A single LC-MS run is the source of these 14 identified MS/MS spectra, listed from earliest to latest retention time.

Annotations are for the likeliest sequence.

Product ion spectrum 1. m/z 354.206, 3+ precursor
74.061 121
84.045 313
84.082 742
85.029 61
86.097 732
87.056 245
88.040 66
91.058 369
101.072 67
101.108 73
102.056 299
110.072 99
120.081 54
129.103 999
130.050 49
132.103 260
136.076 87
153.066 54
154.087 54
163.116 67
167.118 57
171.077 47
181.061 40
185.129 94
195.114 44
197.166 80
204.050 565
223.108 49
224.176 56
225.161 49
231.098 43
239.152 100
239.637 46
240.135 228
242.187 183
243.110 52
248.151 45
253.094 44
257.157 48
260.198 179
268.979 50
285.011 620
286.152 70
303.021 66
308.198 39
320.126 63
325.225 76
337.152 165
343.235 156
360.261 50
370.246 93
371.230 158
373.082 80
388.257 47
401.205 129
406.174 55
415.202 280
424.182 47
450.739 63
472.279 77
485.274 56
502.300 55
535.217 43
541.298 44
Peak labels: 132.10 y1 +L, 260.20 y2 +K, 388.26 y3 +Q, 502.30 y4 +N, 242.19 b2 +KL, 343.24 b3 +T, 472.28 b4 +E, 370.25 y3-H2O, 371.23 y3-NH3, 485.27 y4-NH3, 224.18 b2-H2O, 225.16 b2-NH3, 325.23 b3-H2O, 163.12 b3-H2O++, 541.30 b5-H2O, 101.11 a1, 74.06 imm T, 84.05 imm E-H2O, 84.08 imm K-NH3, 86.10 imm L/I, 87.06 imm N, 101.07 imm Q, 102.06 imm E
Top hit: KLTESNQKL
Match probability: 99%
Also possible: n/a
Formula: C45H81N13O16
Protein's organism: Homo sapiens

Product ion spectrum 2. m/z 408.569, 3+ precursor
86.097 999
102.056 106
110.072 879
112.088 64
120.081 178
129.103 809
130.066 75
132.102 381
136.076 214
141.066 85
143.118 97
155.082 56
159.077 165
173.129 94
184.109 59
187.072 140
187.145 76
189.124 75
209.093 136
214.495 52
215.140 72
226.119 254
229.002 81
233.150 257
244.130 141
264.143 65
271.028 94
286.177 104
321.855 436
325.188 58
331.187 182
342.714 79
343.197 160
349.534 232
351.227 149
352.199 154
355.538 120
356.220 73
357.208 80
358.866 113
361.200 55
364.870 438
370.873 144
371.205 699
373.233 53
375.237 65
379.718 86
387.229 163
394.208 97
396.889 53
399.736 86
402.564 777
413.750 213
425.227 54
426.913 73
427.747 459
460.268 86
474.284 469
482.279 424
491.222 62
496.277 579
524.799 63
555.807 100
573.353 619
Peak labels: 132.10 y1 +L, 233.15 y2 +T, 371.21 b6++, 427.75 b7++ +I, 496.28 b8++ +H, 215.14 y2-H2O, 352.20 y3-H2O, 425.23 b3-NH3, 402.56 prec-H2O+++, 86.10 imm L/I, 102.06 imm E, 110.07 imm H, 112.09 imm R-NH3
Top hit: RERLGEIHTL
Match probability: 90%
Also possible: n/a
Formula: C52H90N18O16
Protein's organism: Homo sapiens

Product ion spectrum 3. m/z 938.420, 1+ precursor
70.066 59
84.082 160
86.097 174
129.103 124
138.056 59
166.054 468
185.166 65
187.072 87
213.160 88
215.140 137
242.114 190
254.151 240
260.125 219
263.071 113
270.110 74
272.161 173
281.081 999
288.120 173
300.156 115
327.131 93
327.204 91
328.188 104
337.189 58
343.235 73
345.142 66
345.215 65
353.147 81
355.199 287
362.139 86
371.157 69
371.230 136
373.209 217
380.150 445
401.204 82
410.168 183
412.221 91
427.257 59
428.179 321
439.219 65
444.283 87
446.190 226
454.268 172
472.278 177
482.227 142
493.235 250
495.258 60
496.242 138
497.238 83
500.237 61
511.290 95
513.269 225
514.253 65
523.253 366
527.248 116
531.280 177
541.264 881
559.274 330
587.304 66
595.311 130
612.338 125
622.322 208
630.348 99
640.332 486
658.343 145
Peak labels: 166.05 y1 +M[+15.9949], 281.08 y2 +D, 380.15 y3 +V, 493.24 y4 +L, 187.07 b2 +GE, 288.12 b3 +T, 345.14 b4 +G, 446.19 b5 +T, 559.27 b6 +L, 658.34 b7 +V, 263.07 y2-H2O, 362.14 y3-H2O, 587.30 y6-CH4SO, 327.13 b4-H2O, 428.18 b5-H2O, 541.26 b6-H2O, 640.33 b7-H2O, 260.13 a3, 531.28 a6, 630.35 a7, 185.17 LV-CO internal, 213.16 LV internal, 215.14 TL internal, 254.15 GTL-H2O internal, 272.16 GTL internal, 328.19 LVD internal, 371.23 GTLV internal, 373.21 TGTL internal, 86.10 imm L/I
Top hit: GETGTLVDM[+15.9949]
Match probability: 99%
Also possible: n/a
Formula: C37H63N9O17S
Protein's organism: Homo sapiens

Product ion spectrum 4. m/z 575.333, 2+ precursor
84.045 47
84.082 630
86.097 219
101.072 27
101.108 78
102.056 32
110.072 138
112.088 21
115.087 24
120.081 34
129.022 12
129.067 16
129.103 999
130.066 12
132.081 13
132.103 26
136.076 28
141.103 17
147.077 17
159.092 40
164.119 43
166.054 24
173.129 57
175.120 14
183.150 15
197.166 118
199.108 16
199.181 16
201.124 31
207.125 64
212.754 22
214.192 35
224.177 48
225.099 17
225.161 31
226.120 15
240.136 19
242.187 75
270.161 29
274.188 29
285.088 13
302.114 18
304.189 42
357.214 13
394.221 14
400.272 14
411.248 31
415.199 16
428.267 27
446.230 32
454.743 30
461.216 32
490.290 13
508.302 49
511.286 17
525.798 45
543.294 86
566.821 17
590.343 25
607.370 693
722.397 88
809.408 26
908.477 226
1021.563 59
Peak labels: 274.19 y2 +RV, 411.25 y3 +H, 607.37 y5 +PV, 304.19 y5++, 722.40 y6 +D, 908.48 y7 +W, 454.74 y7++, 1021.56 y8 +I, 511.29 y8++, 242.19 b2 +KI, 428.27 b3 +W, 543.29 b4 +D, 394.22 y3-NH3, 590.34 y5-NH3, 446.23 y7-NH3++, 224.18 b2-H2O, 225.16 b2-NH3, 101.11 a1, 214.19 a2, 400.27 a3, 566.82 prec-NH3++, 302.11 WD internal, 415.20 IWD internal, 490.29 PVHR internal, 84.08 imm K-NH3, 86.10 imm L/I, 110.07 imm H, 112.09 imm R-NH3, 159.09 imm W
Top hit: KIWDPVHRV
Match probability: 99%
Also possible: n/a
Formula: C54H84N16O12
Protein's organism: Homo sapiens

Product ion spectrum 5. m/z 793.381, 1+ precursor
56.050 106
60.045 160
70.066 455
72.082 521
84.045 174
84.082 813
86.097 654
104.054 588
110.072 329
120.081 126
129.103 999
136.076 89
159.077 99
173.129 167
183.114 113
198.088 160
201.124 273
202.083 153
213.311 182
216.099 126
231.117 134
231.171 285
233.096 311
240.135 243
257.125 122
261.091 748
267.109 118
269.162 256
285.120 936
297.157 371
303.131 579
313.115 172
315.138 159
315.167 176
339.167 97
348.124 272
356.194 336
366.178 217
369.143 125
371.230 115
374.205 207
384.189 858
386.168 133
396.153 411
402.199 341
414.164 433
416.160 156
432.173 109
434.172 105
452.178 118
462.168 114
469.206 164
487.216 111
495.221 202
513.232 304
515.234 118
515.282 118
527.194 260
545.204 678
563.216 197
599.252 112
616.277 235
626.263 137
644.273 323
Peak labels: 231.17 y2 +VL, 261.09 b2 +ME, 348.12 b3 +S, 462.17 b5 +GG, 563.22 b6 +T, 371.23 y4-H2O, 515.28 y6-H2O, 545.20 b6-H2O, 644.27 b7-H2O, 233.10 a2, 434.17 a5, 198.09 GGT-H2O internal, 202.08 SGG internal, 216.10 GGT internal, 303.13 SGGT internal, 315.17 GGTV internal, 60.05 imm S, 72.08 imm V, 84.05 imm E-H2O, 86.10 imm L/I, 104.05 imm M
Top hit: MESGGTVL
Match probability: 90%
Also possible: SQSMEVL, probability 5%
Formula: C32H56N8O13S
Protein's organism: Homo sapiens

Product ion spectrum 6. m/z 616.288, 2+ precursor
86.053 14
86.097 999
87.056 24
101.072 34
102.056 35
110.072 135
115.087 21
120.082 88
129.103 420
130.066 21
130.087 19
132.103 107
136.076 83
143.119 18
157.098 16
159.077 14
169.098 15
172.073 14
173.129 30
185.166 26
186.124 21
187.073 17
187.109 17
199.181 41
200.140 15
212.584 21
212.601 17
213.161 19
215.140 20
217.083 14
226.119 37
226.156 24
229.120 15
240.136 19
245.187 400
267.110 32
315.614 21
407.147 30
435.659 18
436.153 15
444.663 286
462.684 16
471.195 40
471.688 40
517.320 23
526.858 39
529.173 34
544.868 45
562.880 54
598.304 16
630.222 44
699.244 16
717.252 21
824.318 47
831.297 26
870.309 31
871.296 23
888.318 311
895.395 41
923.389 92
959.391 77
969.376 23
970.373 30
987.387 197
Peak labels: 132.10 y1 +L, 245.19 y2 +L, 267.11 b2 +HE, 529.17 b4 +M[+15.9949]D, 630.22 b5 +T, 315.61 b5++, 717.25 b6 +S, 831.30 b7 +N, 888.32 b8 +G, 444.66 b8++, 987.39 b9 +V, 699.24 b6-H2O, 407.15 b7-H2O++, 824.32 b8-CH4SO, 870.31 b8-H2O, 871.30 b8-NH3, 435.66 b8-H2O++, 436.15 b8-NH3++, 923.39 b9-CH4SO, 969.38 b9-H2O, 959.39 a9, 129.10 GV-CO internal, 157.10 GV internal, 172.07 NG internal, 185.17 VL-CO internal, 213.16 VL internal, 217.08 DT internal, 86.10 imm L/I, 87.06 imm N, 102.06 imm E, 110.07 imm H
Top hit: HEM[+15.9949]DTSNGVLL
Match probability: 99%
Also possible: n/a
Formula: C50H82N14O20S
Protein's organism: Homo sapiens

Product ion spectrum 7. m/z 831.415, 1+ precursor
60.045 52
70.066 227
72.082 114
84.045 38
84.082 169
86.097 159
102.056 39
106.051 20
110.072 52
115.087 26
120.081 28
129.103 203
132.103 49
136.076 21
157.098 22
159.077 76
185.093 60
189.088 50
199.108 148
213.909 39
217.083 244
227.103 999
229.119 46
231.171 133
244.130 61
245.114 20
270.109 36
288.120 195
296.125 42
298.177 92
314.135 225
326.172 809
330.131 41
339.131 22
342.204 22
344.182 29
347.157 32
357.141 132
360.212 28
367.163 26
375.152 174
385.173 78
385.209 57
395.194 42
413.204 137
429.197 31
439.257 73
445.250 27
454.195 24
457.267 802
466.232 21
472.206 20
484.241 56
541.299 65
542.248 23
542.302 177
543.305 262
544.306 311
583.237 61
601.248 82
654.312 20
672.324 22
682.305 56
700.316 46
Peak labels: 132.10 y1 +L, 231.17 y2 +V, 360.21 y3 +E, 457.27 y4 +P, 217.08 b2 +SE, 288.12 b3 +A, 375.15 b4 +S, 472.21 b5 +P, 601.25 b6 +E, 700.32 b7 +V, 342.20 y3-H2O, 439.26 y4-H2O, 357.14 b4-H2O, 454.20 b5-H2O, 583.24 b6-H2O, 682.31 b7-H2O, 60.05 a1, 189.09 a2, 347.16 a4, 672.32 a7, 157.10 SP-CO internal, 159.08 AS internal, 185.09 SP internal, 199.11 PE-CO internal, 227.10 PE internal, 229.12 EV internal, 296.13 SPE-H2O internal, 314.14 SPE internal, 326.17 PEV internal, 385.17 EASP internal, 413.20 SPEV internal, 70.07 imm P, 72.08 imm V, 84.05 imm E-H2O, 86.10 imm L/I, 102.06 imm E
Top hit: SEASPEVL
Match probability: 99%
Also possible: n/a
Formula: C35H58N8O15
Protein's organism: Homo sapiens

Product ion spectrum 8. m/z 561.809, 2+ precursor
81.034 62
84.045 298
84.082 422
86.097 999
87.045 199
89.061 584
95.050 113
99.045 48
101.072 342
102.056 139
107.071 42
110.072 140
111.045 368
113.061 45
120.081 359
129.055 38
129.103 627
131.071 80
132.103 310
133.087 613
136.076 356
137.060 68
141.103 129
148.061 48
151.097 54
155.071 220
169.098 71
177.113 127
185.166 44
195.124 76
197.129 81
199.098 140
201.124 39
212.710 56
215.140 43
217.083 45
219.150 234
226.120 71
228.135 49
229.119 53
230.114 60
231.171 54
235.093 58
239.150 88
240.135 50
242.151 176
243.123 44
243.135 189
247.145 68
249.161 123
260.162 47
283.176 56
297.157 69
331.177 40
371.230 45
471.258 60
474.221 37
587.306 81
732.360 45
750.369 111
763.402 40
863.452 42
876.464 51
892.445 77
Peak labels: 132.10 y1 +L, 231.17 y2 +V, 371.23 b3 +KEL, 763.40 b6 +TYQ, 892.45 b7 +E, 240.14 b2-H2O, 84.05 imm E-H2O, 84.08 imm K-NH3, 86.10 imm L/I, 101.07 imm Q, 102.06 imm E, 136.08 imm Y
Top hit: KELTYQEVL
Match probability: 95%
Also possible: n/a
Formula: C51H83N11O17
Protein's organism: Homo sapiens

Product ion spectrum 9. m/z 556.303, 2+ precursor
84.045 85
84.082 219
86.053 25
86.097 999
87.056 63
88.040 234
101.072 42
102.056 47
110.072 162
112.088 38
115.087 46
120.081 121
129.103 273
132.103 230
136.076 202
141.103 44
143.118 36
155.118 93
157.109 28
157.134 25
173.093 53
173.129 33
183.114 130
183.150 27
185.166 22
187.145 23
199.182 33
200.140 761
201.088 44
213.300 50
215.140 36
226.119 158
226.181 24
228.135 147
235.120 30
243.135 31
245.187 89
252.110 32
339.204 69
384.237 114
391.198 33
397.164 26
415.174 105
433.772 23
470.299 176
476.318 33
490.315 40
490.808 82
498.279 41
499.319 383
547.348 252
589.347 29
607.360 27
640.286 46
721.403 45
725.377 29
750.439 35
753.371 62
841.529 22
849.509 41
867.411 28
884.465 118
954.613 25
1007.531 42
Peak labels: 132.10 y1 +I, 245.19 y2 +L, 470.30 y4 +PQ, 607.36 y5 +H, 721.40 y6 +N, 884.47 y7 +Y, 228.14 b2 +NL, 391.20 b3 +Y, 867.41 b7, 87.06 a1, 200.14 a2, 226.12 PQ internal, 235.12 HP internal, 252.11 NH internal, 339.20 PQL internal, 415.17 YNH internal, 84.05 imm Q-NH3, 86.10 imm L/I, 101.07 imm Q, 110.07 imm H, 136.08 imm Y
Top hit: NLYNHPQLI
Match probability: 99%
Also possible: n/a
Formula: C51H78N14O14
Protein's organism: Homo sapiens
Probably mixed in: RLNNIRVLL, charge 2, m/z 555.86; its peaks: 384.24 b3, 498.28 b4, 841.53 y7, 954.61 y8

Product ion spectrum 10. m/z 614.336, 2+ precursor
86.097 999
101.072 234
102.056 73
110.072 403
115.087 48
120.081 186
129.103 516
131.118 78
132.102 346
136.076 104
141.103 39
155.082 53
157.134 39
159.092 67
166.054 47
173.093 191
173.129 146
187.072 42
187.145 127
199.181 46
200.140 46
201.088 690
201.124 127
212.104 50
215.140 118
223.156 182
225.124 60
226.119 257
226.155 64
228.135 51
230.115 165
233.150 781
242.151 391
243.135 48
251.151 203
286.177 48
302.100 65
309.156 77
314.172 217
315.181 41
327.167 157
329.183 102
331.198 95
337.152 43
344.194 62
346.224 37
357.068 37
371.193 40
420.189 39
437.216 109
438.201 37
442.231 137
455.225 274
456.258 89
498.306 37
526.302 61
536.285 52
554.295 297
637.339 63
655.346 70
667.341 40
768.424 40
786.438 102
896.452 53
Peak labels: 132.10 y1 +L, 233.15 y2 +T, 786.44 y7, 201.09 b2 +AE, 314.17 b3 +I, 442.23 b4 +Q, 667.34 b6 +PQ, 896.45 b8 +TQ, 215.14 y2-H2O, 768.42 y7-H2O, 173.09 a2, 286.18 a3, 309.16 PQT-H2O internal, 327.17 PQT internal, 329.18 TQV internal, 371.19 EIQ internal, 455.23 QPQT internal, 554.30 PQTQV internal, 655.35 PQTQVT internal, 86.10 imm L/I, 101.07 imm Q, 102.06 imm E
Top hit: AEIQPQTQVTL
Match probability: 99%
Also possible: n/a
Formula: C53H90N14O19
Protein's organism: Homo sapiens

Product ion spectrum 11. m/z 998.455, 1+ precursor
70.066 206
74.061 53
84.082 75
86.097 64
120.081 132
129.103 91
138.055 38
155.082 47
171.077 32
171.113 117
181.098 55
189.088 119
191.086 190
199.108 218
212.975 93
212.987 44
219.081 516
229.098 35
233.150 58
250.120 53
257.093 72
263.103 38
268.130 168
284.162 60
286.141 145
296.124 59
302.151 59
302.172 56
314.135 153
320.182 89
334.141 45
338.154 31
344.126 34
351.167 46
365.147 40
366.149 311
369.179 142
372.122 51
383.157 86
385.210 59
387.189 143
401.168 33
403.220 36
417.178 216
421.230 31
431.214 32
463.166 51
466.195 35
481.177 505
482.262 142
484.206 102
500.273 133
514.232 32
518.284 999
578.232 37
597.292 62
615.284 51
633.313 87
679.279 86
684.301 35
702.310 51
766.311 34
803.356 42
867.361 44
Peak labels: 233.15 y2 +TL, 320.18 y3 +S, 421.23 y4 +T, 518.28 y5 +P, 633.31 y6 +D, 219.08 b2 +M[+15.9949]A, 366.15 b3 +F, 481.18 b4 +D, 578.23 b5 +P, 679.28 b6 +T, 766.31 b7 +S, 867.36 b8 +T, 302.17 y3-H2O, 403.22 y4-H2O, 500.27 y5-H2O, 155.08 b2-CH4SO, 302.15 b3-CH4SO, 417.18 b4-CH4SO, 463.17 b4-H2O, 514.23 b5-CH4SO, 702.31 b7-CH4SO, 803.36 b8-CH4SO, 191.09 a2, 338.15 a3, 171.08 TS-H2O internal, 171.11 PT-CO internal, 181.10 PT-H2O internal, 189.09 TS internal, 199.11 PT internal, 263.10 FD internal, 268.13 PTS-H2O internal, 286.14 PTS internal, 296.12 DPT-H2O internal, 314.14 DPT internal, 334.14 AFD internal, 387.19 PTST internal, 401.17 DPTS internal, 70.07 imm P, 74.06 imm T, 86.10 imm L/I, 120.08 imm F
Top hit: M[+15.9949]AFDPTSTL
Match probability: 99%
Also possible: n/a
Formula: C43H67N9O16S
Protein's organism: Homo sapiens

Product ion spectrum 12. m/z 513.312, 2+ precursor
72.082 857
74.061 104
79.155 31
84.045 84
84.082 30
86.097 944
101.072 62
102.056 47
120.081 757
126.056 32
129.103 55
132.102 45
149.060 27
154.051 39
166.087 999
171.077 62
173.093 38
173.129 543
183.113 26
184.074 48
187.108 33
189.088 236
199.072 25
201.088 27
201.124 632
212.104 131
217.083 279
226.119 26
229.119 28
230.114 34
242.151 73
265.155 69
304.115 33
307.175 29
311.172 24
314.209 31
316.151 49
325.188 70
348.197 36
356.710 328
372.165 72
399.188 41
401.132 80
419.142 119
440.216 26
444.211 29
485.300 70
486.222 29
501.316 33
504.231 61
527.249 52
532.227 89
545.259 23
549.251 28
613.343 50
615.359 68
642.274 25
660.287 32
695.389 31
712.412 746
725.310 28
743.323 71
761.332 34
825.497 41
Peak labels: 501.32 y4, 615.36 y5 +N, 712.41 y6 +P, 356.71 y6++, 825.50 y7 +I, 201.12 b2 +SL, 314.21 b3 +I, 695.39 y6-NH3, 348.20 y6-NH3++, 183.11 b2-H2O, 173.13 a2, 212.10 PN internal, 325.19 IPN internal, 72.08 imm V, 86.10 imm L/I
Top hit: SLIPNLRNV
Match probability: 95%
Also possible: n/a
Formula: C45H80N14O13
Protein's organism: Homo sapiens
Probably mixed in: SESDLQTVF, charge 2, m/z 513.25; its peaks: 166.09 y1, 217.08 b2, 265.16 y2, 304.12 b3, 419.14 b4, 532.23 b5, 660.29 b6, 761.33 b7

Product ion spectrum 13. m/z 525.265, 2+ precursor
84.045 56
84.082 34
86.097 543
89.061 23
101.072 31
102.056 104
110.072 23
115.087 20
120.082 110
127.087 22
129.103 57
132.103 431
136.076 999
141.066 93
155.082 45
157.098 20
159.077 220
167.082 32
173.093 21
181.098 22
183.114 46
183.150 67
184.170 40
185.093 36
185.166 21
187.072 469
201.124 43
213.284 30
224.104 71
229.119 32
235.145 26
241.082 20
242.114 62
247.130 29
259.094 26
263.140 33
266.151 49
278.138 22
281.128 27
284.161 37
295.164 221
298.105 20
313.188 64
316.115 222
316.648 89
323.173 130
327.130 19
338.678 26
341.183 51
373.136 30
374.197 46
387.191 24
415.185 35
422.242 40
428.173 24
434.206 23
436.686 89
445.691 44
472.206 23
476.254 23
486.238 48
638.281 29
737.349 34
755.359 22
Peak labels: 132.10 y1 +L, 295.16 y2 +Y, 187.07 b2 +GE, 316.12 b3 +E, 415.19 b4 +V, 472.21 b5 +G, 755.36 b8 +PSV, 298.11 b3-H2O, 638.28 b7-H2O, 737.35 b8-H2O, 159.08 a2, 387.19 a4, 127.09 GP-CO internal, 129.10 VG-CO internal, 155.08 GP internal, 157.10 VG internal, 167.08 PS-H2O internal, 185.09 PS internal, 201.12 EV-CO internal, 224.10 GPS-H2O internal, 229.12 EV internal, 235.15 VY-CO internal, 241.08 EE-H2O internal, 242.11 GPS internal, 259.09 EE internal, 263.14 VY internal, 266.15 PSV-H2O internal, 284.16 PSV internal, 341.18 VGPS internal, 84.05 imm E-H2O, 86.10 imm L/I, 102.06 imm E, 136.08 imm Y
Top hit: GEEVGPSVYL
Match probability: 99%
Also possible: n/a
Formula: C47H72N10O17
Protein's organism: Homo sapiens

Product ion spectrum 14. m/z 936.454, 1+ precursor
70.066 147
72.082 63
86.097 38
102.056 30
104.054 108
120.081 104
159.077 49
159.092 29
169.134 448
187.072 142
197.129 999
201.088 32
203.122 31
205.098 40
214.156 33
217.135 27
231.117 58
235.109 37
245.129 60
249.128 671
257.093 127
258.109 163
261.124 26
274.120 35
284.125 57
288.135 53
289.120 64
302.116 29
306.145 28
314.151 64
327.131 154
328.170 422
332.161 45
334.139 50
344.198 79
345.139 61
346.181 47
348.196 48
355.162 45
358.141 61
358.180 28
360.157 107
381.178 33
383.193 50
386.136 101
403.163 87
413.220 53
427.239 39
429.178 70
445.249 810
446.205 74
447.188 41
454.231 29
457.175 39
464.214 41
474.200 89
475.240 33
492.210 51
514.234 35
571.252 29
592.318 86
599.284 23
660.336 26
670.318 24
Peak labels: 249.13 y2 +MV, 348.20 y3 +V, 445.25 y4 +P, 592.32 y5 +F, 187.07 b2 +GE, 258.11 b3 +A, 345.14 b4 +S, 492.21 b5 +F, 231.12 y2-H2O, 427.24 y4-H2O, 327.13 b4-H2O, 474.20 b5-H2O, 571.25 b6-H2O, 670.32 b7-H2O, 159.08 a2, 464.21 a5, 169.13 PV-CO internal, 197.13 PV internal, 201.09 EA internal, 217.14 FP-CO internal, 235.11 SF internal, 245.13 FP internal, 288.14 ASF-H2O internal, 306.15 ASF internal, 314.15 SFP-H2O internal, 328.17 PVM internal, 332.16 SFP internal, 344.20 FPV internal, 475.24 FPVM internal, 70.07 imm P, 72.08 imm V, 102.06 imm E, 104.05 imm M, 120.08 imm F
Top hit: GEASFPVMV
Match probability: 99%
Also possible: n/a
Formula: C42H65N9O13S
Protein's organism: Homo sapiens

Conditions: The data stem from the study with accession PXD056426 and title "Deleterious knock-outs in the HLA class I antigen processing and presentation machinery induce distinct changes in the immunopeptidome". Organism: Homo sapiens. Experimental condition: strain: HAP1; material: cultured cells; extract: HLA class I immunopeptides (W6/32 immunoprecipitation). Enzyme: none (no digestion step). Recorded with HCD fragmentation (instrument: Q Exactive HF).